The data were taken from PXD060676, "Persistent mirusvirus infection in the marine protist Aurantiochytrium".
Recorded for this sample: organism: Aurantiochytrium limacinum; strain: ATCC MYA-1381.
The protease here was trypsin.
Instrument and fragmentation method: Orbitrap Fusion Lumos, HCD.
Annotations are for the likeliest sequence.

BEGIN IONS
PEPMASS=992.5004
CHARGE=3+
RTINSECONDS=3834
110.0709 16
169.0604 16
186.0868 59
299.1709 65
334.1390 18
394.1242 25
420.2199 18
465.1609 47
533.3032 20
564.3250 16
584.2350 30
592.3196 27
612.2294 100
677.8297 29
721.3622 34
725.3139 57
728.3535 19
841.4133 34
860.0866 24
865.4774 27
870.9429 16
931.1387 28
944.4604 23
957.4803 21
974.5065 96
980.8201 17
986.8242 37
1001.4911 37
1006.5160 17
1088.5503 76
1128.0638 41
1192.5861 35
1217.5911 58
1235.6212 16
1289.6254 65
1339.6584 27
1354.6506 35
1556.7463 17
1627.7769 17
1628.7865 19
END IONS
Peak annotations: none made
Interpretation: none found
Measured neutral mass: 2974.479 Da